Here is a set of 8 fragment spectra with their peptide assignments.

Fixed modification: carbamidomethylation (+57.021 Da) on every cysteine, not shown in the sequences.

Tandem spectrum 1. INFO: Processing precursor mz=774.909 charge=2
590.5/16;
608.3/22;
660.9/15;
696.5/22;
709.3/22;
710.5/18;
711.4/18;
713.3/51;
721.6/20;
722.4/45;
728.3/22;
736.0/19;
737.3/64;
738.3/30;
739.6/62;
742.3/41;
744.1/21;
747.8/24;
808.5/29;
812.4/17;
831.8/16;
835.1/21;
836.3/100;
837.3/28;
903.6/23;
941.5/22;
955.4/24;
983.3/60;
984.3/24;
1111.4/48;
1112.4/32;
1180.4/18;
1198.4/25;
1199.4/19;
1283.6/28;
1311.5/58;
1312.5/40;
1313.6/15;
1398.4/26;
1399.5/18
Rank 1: MR[+6.0201]QGEEVFQSLSK[+4.0251]
Estimated probability: 99%
Also possible: none found
Intensity explained: 59%
Neutral mass: 1547.803 Da
Stretches of unproven order: M1-E5
Matched peaks:
590.5/16 [?];
608.3/22 [b5];
660.9/15 [?];
696.5/22 [?];
709.3/22 [y12++ or a6];
710.5/18 [?];
711.4/18 [?];
713.3/51 [y6];
721.6/20 [?];
722.4/45 [?];
728.3/22 [?];
736.0/19 [?];
737.3/64 [b6];
738.3/30 [b6 13C];
739.6/62 [?];
742.3/41 [?];
744.1/21 [?];
747.8/24 [?];
808.5/29 [?];
812.4/17 [y7];
831.8/16 [?];
835.1/21 [?];
836.3/100 [b7];
837.3/28 [b7 13C];
903.6/23 [?];
941.5/22 [y8];
955.4/24 [?];
983.3/60 [b8];
984.3/24 [b8 13C];
1111.4/48 [b9];
1112.4/32 [b9 13C];
1180.4/18 [b10-H2O];
1198.4/25 [b10];
1199.4/19 [b10 13C];
1283.6/28 [?];
1311.5/58 [b11];
1312.5/40 [b11 13C];
1313.6/15 [?];
1398.4/26 [b12];
1399.5/18 [b12 13C]

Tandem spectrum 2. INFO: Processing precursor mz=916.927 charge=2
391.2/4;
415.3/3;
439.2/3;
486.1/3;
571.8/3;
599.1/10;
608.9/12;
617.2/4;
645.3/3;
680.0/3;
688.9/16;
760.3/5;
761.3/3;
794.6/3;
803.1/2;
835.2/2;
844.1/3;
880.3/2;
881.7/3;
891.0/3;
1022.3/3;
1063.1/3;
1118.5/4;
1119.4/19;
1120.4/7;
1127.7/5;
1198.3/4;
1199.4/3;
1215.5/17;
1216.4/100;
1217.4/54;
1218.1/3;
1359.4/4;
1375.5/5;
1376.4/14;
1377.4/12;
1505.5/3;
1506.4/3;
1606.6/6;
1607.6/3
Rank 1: LLTECPPMMDTEYTK[+4.0251]
Estimated probability: 99%
Also possible: none found
Intensity explained: 80%
Neutral mass: 1831.839 Da
Stretches of unproven order: T11-E12, Y13-K15
Matched peaks:
391.2/4 [?];
415.3/3 [y3];
439.2/3 [b4-H2O];
486.1/3 [?];
571.8/3 [?];
599.1/10 [b5-H2O];
608.9/12 [y10++];
617.2/4 [b5];
645.3/3 [y5];
680.0/3 [?];
688.9/16 [y11++];
760.3/5 [y6];
761.3/3 [y6 13C];
794.6/3 [?];
803.1/2 [?];
835.2/2 [?];
844.1/3 [?];
880.3/2 [?];
881.7/3 [?];
891.0/3 [?];
1022.3/3 [y8];
1063.1/3 [?];
1118.5/4 [?];
1119.4/19 [y9];
1120.4/7 [y9 13C];
1127.7/5 [?];
1198.3/4 [y10-H2O];
1199.4/3 [?];
1215.5/17 [?];
1216.4/100 [y10];
1217.4/54 [y10 13C];
1218.1/3 [?];
1359.4/4 [y11-NH3];
1375.5/5 [?];
1376.4/14 [y11];
1377.4/12 [y11 13C];
1505.5/3 [y12];
1506.4/3 [y12 13C];
1606.6/6 [y13];
1607.6/3 [y13 13C]

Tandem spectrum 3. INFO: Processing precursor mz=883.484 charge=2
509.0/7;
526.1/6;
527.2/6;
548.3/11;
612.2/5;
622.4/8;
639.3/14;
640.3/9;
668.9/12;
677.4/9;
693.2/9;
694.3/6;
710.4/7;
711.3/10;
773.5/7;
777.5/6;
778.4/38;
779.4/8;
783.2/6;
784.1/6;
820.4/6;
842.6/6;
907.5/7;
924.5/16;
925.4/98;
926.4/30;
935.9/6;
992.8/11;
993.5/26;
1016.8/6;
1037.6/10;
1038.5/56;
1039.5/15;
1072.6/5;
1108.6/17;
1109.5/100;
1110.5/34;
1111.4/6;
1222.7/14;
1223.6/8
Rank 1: SINDNIAIFTEVQK[+8.0142]R[+10.0083]
Estimated probability: 99%
Also possible: none found
Intensity explained: 73%
Neutral mass: 1764.953 Da
Stretches of unproven order: S1-D4, V12-R15
Matched peaks:
509.0/7 [?];
526.1/6 [b5-H2O];
527.2/6 [b5-NH3];
548.3/11 [y4];
612.2/5 [?];
622.4/8 [?];
639.3/14 [b6-H2O];
640.3/9 [?];
668.9/12 [y11++];
677.4/9 [y5];
693.2/9 [?];
694.3/6 [?];
710.4/7 [b7-H2O];
711.3/10 [b7-NH3];
773.5/7 [?];
777.5/6 [?];
778.4/38 [y6];
779.4/8 [y6 13C];
783.2/6 [?];
784.1/6 [?];
820.4/6 [?];
842.6/6 [?];
907.5/7 [y7-H2O];
924.5/16 [?];
925.4/98 [y7];
926.4/30 [y7 13C];
935.9/6 [?];
992.8/11 [?];
993.5/26 [?];
1016.8/6 [?];
1037.6/10 [?];
1038.5/56 [y8];
1039.5/15 [y8 13C];
1072.6/5 [b10-NH3];
1108.6/17 [?];
1109.5/100 [y9];
1110.5/34 [y9 13C];
1111.4/6 [?];
1222.7/14 [y10];
1223.6/8 [y10 13C]

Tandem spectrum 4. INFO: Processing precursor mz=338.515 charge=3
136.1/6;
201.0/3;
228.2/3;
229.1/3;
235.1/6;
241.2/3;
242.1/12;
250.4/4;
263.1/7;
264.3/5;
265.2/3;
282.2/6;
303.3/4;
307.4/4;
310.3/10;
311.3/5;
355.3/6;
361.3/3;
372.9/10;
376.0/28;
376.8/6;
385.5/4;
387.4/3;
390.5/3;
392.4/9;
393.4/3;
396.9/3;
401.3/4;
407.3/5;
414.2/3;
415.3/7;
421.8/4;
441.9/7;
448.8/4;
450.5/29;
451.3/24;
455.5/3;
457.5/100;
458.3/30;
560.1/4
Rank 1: VYR[+10.0083]DDIGR[+10.0083]
Estimated probability: 99%
Also possible: none found
Intensity explained: 44%
Neutral mass: 1012.523 Da
Stretches of unproven order: R3-D5, G7-R8
Matched peaks:
136.1/6 [immonium Y];
201.0/3 [?];
228.2/3 [?];
229.1/3 [?];
235.1/6 [a2];
241.2/3 [?];
242.1/12 [y2];
250.4/4 [?];
263.1/7 [b2];
264.3/5 [?];
265.2/3 [?];
282.2/6 [?];
303.3/4 [?];
307.4/4 [?];
310.3/10 [?];
311.3/5 [?];
355.3/6 [y3];
361.3/3 [?];
372.9/10 [?];
376.0/28 [y6++];
376.8/6 [?];
385.5/4 [?];
387.4/3 [?];
390.5/3 [?];
392.4/9 [?];
393.4/3 [?];
396.9/3 [?];
401.3/4 [a3];
407.3/5 [?];
414.2/3 [?];
415.3/7 [?];
421.8/4 [?];
441.9/7 [?];
448.8/4 [?];
450.5/29 [?];
451.3/24 [?];
455.5/3 [?];
457.5/100 [y7++];
458.3/30 [?];
560.1/4 [?]

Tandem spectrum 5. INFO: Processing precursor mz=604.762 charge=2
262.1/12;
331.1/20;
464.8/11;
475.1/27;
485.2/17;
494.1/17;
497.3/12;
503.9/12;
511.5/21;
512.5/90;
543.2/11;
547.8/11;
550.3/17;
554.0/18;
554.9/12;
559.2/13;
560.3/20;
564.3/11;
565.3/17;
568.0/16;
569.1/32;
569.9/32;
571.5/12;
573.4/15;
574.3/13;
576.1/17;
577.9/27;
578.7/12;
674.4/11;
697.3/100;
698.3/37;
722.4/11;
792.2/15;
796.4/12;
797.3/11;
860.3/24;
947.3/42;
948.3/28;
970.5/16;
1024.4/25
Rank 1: CTSYPDGSWK[+8.0142]
Estimated probability: 85%
Also possible: none found
Intensity explained: 34%
Neutral mass: 1207.509 Da
Stretches of unproven order: C1-T2, P5-D6, G7-K10
Matched peaks:
262.1/12 [b2];
331.1/20 [b3-H2O];
464.8/11 [?];
475.1/27 [?];
485.2/17 [y4];
494.1/17 [b4-H2O];
497.3/12 [?];
503.9/12 [?];
511.5/21 [?];
512.5/90 [?];
543.2/11 [?];
547.8/11 [?];
550.3/17 [?];
554.0/18 [?];
554.9/12 [?];
559.2/13 [?];
560.3/20 [?];
564.3/11 [?];
565.3/17 [?];
568.0/16 [?];
569.1/32 [?];
569.9/32 [?];
571.5/12 [?];
573.4/15 [?];
574.3/13 [?];
576.1/17 [?];
577.9/27 [?];
578.7/12 [?];
674.4/11 [?];
697.3/100 [y6];
698.3/37 [y6 13C];
722.4/11 [?];
792.2/15 [?];
796.4/12 [?];
797.3/11 [?];
860.3/24 [y7];
947.3/42 [y8];
948.3/28 [y8 13C];
970.5/16 [?];
1024.4/25 [?]

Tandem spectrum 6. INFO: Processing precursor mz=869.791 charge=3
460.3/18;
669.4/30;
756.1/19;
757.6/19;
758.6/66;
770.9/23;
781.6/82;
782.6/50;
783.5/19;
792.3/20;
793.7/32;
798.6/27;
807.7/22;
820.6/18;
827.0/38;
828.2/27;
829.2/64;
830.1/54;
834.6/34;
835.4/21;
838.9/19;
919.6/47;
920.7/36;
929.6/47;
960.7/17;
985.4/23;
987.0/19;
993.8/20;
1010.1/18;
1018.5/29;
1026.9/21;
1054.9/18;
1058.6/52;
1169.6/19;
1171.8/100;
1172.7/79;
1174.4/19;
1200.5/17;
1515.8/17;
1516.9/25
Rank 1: EK[+8.0142]PEEESLAAPTWLVHLQQVER[+10.0083]
Estimated probability: 99%
Also possible: none found
Intensity explained: 45%
Neutral mass: 2606.351 Da
Stretches of unproven order: P3-E4, S7-L8, P11-L14, H16-L17, Q18-R22
Matched peaks:
460.3/18 [y7++];
669.4/30 [y5];
756.1/19 [?];
757.6/19 [?];
758.6/66 [y12++];
770.9/23 [?];
781.6/82 [y20+++];
782.6/50 [?];
783.5/19 [?];
792.3/20 [?];
793.7/32 [?];
798.6/27 [?];
807.7/22 [?];
820.6/18 [?];
827.0/38 [y21+++];
828.2/27 [?];
829.2/64 [y14++];
830.1/54 [?];
834.6/34 [?];
835.4/21 [?];
838.9/19 [?];
919.6/47 [y7];
920.7/36 [?];
929.6/47 [y16++];
960.7/17 [?];
985.4/23 [?];
987.0/19 [?];
993.8/20 [?];
1010.1/18 [?];
1018.5/29 [y8];
1026.9/21 [?];
1054.9/18 [?];
1058.6/52 [y18++];
1169.6/19 [?];
1171.8/100 [y20++];
1172.7/79 [?];
1174.4/19 [?];
1200.5/17 [?];
1515.8/17 [y12];
1516.9/25 [?]

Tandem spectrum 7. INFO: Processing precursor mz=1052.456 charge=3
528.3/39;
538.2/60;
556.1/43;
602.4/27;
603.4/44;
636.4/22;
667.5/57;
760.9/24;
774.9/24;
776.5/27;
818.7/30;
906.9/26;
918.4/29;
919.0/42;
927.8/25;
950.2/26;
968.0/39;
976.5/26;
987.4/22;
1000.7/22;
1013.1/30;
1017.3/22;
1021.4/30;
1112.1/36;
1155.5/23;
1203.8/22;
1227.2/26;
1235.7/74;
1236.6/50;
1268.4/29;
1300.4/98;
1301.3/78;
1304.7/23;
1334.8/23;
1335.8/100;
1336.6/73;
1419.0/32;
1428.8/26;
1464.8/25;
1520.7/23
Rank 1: NDAGQAECSCQVTVDDAPASENTK[+8.0142]APEM[+15.9949]K[+8.0142]
Estimated probability: 90%
Also possible: none found
Intensity explained: 38%
Neutral mass: 3154.346 Da
Stretches of unproven order: N1-D2, A3-Q5, C10-Q11, T13-A17, P18-A25, P26-K29
Matched peaks:
528.3/39 [y4];
538.2/60 [?];
556.1/43 [?];
602.4/27 [?];
603.4/44 [?];
636.4/22 [?];
667.5/57 [?];
760.9/24 [y14++ or b14++];
774.9/24 [?];
776.5/27 [?];
818.7/30 [y15++ or b15++];
906.9/26 [?];
918.4/29 [y17++];
919.0/42 [?];
927.8/25 [?];
950.2/26 [?];
968.0/39 [y18++];
976.5/26 [y27+++];
987.4/22 [?];
1000.7/22 [?];
1013.1/30 [?];
1017.3/22 [?];
1021.4/30 [?];
1112.1/36 [y20++];
1155.5/23 [y21++];
1203.8/22 [?];
1227.2/26 [?];
1235.7/74 [y22++];
1236.6/50 [?];
1268.4/29 [?];
1300.4/98 [y23++];
1301.3/78 [?];
1304.7/23 [?];
1334.8/23 [y12];
1335.8/100 [y24++];
1336.6/73 [?];
1419.0/32 [?];
1428.8/26 [?];
1464.8/25 [?];
1520.7/23 [y14 or b14]

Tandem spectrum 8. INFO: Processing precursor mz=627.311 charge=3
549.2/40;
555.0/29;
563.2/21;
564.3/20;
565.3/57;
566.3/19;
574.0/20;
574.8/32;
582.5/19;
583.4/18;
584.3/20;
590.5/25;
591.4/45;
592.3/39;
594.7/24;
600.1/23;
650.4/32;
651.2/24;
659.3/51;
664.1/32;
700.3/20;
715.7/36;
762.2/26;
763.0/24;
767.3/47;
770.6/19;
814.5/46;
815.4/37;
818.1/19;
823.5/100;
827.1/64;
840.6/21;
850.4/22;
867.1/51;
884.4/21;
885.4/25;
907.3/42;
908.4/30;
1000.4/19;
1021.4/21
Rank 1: FSSQIHNNGQSDFR[+10.0083]PK[+8.0142]
Estimated probability: 99%
Also possible: none found
Intensity explained: 32%
Neutral mass: 1878.911 Da
Stretches of unproven order: S3-Q4, N7-Q10, S11-D12, F13-K16
Matched peaks:
549.2/40 [?];
555.0/29 [?];
563.2/21 [b5];
564.3/20 [?];
565.3/57 [y4];
566.3/19 [y4 13C];
574.0/20 [?];
574.8/32 [?];
582.5/19 [?];
583.4/18 [?];
584.3/20 [?];
590.5/25 [?];
591.4/45 [?];
592.3/39 [?];
594.7/24 [?];
600.1/23 [?];
650.4/32 [?];
651.2/24 [?];
659.3/51 [y11++];
664.1/32 [?];
700.3/20 [b6];
715.7/36 [y12++];
762.2/26 [?];
763.0/24 [?];
767.3/47 [y6];
770.6/19 [?];
814.5/46 [?];
815.4/37 [?];
818.1/19 [?];
823.5/100 [y14++];
827.1/64 [?];
840.6/21 [?];
850.4/22 [?];
867.1/51 [y15++];
884.4/21 [?];
885.4/25 [?];
907.3/42 [?];
908.4/30 [?];
1000.4/19 [?];
1021.4/21 [?]

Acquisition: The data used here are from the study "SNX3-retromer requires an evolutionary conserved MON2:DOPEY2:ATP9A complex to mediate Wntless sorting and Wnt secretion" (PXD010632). The sample was prepared from Homo sapiens. Recorded for this sample: strain: RPE-1; material: cell lysate; extract: GFP nanotrap immunoprecipitation; silac channels: GFP (light), GFP-SNX3 (medium), GFP-SNX12 (heavy). The digesting enzyme was trypsin. Tandem mass spectra were obtained on LTQ Orbitrap Velos by means of CID fragmentation. Fragment tolerance: 0.5 m/z.